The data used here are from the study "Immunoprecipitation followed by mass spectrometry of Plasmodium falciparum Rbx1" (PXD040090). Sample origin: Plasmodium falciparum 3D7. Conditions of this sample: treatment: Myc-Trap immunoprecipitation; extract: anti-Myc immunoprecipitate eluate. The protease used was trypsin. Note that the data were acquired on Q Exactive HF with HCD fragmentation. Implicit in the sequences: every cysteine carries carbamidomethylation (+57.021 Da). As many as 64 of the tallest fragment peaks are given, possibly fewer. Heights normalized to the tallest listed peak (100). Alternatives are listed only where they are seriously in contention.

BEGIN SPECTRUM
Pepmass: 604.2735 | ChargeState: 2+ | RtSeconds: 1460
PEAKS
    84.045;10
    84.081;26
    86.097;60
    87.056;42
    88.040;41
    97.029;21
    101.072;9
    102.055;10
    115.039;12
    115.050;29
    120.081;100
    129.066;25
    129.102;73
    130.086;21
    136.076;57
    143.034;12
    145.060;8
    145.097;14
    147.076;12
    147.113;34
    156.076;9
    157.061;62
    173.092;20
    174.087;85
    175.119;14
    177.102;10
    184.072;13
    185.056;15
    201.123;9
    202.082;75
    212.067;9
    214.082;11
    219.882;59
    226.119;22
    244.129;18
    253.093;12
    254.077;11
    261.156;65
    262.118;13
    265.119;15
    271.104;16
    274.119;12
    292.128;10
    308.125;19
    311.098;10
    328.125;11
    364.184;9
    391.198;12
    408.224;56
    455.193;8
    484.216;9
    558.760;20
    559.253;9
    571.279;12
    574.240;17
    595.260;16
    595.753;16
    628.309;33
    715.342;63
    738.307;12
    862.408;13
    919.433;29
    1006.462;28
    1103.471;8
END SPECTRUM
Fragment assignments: y1 = 147.11, y2 = 261.16, y3 = 408.22, y5 = 628.31, y6 = 715.34, y7 = 862.41, y8 = 919.43, y9 = 1006.46, b2 = 202.08, y1-H2O = 129.10, y1-NH3 = 130.09, y2-NH3 = 244.13, y3-NH3 = 391.20, b2-H2O = 184.07, b2-NH3 = 185.06, b3-H2O = 271.10, b4-H2O = 328.13, a1 = 87.06, a2 = 174.09, prec-NH3 2+ = 595.75, internal SG = 145.06, internal FN = 262.12, internal SGF-H2O = 274.12, internal SGF = 292.13, internal SGY = 308.13, internal FSGY = 455.19, K-NH3 immonium = 84.08, F immonium = 120.08, Y immonium = 136.08
Proposed sequence: NSSGFSGYFNK, very high, 99%
Elemental formula: C54H74N14O18 | Error: +1.6 ppm | Backbone bonds with an ion: 8 of 10 | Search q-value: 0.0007 | Protein: Vesicle-fusing ATPase (PF3D7_0303000, O77313) | Location: 180-190 | Protein's organism: Plasmodium falciparum | Stretches of unproven order: N1-S2, G7-Y8